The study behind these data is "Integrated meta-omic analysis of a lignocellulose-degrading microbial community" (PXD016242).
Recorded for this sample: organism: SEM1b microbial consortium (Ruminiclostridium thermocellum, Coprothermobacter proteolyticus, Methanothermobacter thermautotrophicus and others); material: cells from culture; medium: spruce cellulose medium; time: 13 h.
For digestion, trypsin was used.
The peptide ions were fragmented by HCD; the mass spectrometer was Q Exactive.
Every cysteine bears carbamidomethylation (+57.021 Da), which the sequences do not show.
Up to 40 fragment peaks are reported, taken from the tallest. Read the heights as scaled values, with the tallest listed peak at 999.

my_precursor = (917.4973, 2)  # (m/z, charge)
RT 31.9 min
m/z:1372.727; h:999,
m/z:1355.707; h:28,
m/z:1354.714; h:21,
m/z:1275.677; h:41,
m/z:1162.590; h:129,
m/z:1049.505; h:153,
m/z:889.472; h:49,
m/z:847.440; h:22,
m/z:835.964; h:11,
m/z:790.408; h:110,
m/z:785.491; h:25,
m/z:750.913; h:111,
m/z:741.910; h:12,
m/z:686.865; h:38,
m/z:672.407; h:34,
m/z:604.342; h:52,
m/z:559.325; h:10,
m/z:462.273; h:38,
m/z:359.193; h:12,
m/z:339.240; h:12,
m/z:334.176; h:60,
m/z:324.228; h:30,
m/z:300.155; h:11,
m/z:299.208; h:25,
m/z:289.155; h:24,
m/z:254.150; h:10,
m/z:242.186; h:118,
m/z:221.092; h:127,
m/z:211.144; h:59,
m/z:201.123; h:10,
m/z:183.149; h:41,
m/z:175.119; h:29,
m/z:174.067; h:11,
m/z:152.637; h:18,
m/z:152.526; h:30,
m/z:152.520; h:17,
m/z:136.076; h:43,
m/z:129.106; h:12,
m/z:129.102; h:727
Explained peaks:
y1	175.119
y5	604.342
y7	790.408
y8	889.472
y9	1049.505
y10	1162.590
y11	1275.677
y12	1372.727
y12^2	686.865
y13^2	750.913
y15^2	835.964
b2	221.092
b3	334.176
b4	462.273
b5	559.325
b6	672.407
b7	785.491
y12-H2O	1354.714
y12-NH3	1355.707
y13-H2O^2	741.910
PI-CO internal	183.149
SL internal	201.123
PI internal	211.144
LK internal	242.186
GLK internal	299.208
PII internal	324.228
LKP internal	339.240
immonium Y	136.076
Assignment: YGLKPIICVGESLTQR, almost certain, 99%
Modifications: only the fixed ones; Molecular formula: C81H136N22O24S; Calculated mass: 1832.9819 Da; Precursor mass error: -1.0 ppm; Explained intensity: 73%; Bonds covered: 11 of 15; Protein match: Triosephosphate isomerase (tpiA, A3DBQ1); Species: Acetivibrio thermocellus; Measured neutral mass: 1832.980 Da